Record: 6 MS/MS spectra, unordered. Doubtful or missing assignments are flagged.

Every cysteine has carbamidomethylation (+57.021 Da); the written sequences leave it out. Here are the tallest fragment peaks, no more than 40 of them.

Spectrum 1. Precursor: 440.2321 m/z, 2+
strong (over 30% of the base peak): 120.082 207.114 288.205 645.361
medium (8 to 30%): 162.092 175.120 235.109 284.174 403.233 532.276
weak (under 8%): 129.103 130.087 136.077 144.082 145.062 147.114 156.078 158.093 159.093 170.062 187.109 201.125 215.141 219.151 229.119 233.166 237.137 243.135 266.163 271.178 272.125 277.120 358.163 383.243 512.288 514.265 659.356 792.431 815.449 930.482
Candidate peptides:
1) SFLEDIR, probability 0.95
Calculated monoisotopic mass: 878.4498 Da
Intensity explained: 81%
Cleavages seen: 6 of 6
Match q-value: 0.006
Source protein: 6-phosphogluconate dehydrogenase, decarboxylating (PGD, P52209)
Residues: 318-324
Marked peaks: 120.082 [immonium F] | 158.093 [y1-NH3+] | 175.120 [y1+] | 201.125 [internal-DI-CO] | 207.114 [a2+] | 215.141 [internal-LE-CO] | 229.119 [internal-DI] | 235.109 [b2+] | 243.135 [internal-LE] | 271.178 [y2-NH3+] | 288.205 [y2+] | 358.163 [internal-LED] | 403.233 [y3+] | 514.265 [y4-H2O+] | 532.276 [y4+] | 645.361 [y5+] | 792.431 [y6+]

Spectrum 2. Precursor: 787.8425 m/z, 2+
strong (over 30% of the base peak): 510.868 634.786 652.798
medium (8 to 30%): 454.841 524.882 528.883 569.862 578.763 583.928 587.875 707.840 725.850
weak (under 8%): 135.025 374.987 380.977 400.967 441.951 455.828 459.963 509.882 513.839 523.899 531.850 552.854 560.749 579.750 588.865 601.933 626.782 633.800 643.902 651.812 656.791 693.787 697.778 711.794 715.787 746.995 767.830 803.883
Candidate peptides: no peptide assigned

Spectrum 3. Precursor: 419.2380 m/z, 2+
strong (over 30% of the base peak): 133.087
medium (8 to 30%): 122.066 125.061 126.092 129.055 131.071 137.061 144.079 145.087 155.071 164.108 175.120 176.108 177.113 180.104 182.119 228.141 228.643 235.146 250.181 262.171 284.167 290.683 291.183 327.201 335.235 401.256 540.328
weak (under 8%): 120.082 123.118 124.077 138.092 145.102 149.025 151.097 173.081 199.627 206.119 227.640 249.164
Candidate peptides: no confident match

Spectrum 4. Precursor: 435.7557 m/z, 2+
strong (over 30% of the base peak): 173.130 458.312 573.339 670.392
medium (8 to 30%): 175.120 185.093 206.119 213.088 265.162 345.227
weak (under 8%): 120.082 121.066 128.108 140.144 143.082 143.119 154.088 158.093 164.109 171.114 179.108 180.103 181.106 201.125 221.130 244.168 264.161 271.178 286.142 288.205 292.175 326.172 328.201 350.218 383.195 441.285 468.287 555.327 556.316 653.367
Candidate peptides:
1) SLPDLGLR, probability 0.95
Calculated monoisotopic mass: 869.4971 Da
Intensity explained: 86%
Cleavages seen: 6 of 7
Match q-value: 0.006
Source protein: Pyruvate carboxylase, mitochondrial (PC, P11498)
Residues: 356-363
Marked peaks: 143.119 [internal-LG-CO] | 158.093 [y1-NH3+] | 171.114 [internal-LG] | 173.130 [a2+] | 175.120 [y1+] | 185.093 [internal-PD-CO] | 201.125 [b2+] | 213.088 [internal-PD] | 271.178 [y2-NH3+] | 286.142 [internal-DLG] | 288.205 [y2+] | 326.172 [internal-LPD] | 328.201 [y3-NH3+] | 345.227 [y3+] | 383.195 [internal-PDLG] | 441.285 [y4-NH3+] | 458.312 [y4+] | 555.327 [y5-H2O+] | 556.316 [y5-NH3+] | 573.339 [y5+] | 653.367 [y6-NH3+] | 670.392 [y6+]

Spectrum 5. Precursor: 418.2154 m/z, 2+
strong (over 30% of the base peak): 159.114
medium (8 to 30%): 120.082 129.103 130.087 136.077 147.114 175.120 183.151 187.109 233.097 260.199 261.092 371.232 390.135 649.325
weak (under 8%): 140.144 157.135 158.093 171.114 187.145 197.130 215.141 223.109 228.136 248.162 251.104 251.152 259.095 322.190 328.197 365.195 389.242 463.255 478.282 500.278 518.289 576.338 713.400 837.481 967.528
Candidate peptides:
1) SVMEELK, probability 0.90
Calculated monoisotopic mass: 834.4157 Da
Intensity explained: 68%
Cleavages seen: 5 of 6
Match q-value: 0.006
Marked peaks: 129.103 [y1-H2O+] | 130.087 [y1-NH3+] | 147.114 [y1+] | 159.114 [a2+] | 187.109 [b2+] | 233.097 [internal-ME-CO] | 259.095 [internal-EE] | 260.199 [y2+] | 261.092 [internal-ME] | 371.232 [y3-H2O+] | 389.242 [y3+] | 390.135 [internal-MEE] | 500.278 [y4-H2O+] | 518.289 [y4+] | 649.325 [y5+]

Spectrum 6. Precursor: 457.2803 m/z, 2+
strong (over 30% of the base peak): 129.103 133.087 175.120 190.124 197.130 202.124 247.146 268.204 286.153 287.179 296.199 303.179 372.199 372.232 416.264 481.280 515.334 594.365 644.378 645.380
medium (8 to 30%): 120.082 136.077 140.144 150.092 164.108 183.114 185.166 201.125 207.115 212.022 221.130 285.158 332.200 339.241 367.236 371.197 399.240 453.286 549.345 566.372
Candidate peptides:
1) EVLRLQR, probability 0.35
2) other, probability 0.65
Marked peaks: 175.120 [y1+] | 201.125 [a2+] | 286.153 [y2-NH3+] | 303.179 [y2+] | 399.240 [y3-NH3+] | 416.264 [y3+] | 481.280 [b4-NH3+] | 594.365 [b5-NH3+]

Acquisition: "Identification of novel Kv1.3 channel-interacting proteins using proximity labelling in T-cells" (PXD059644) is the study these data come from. The sample was prepared from Homo sapiens. Protease used: trypsin. Note that the instrument was Q Exactive. Peaks come from MaxQuant's processed lists, in which most multiply charged fragments are given as 1+.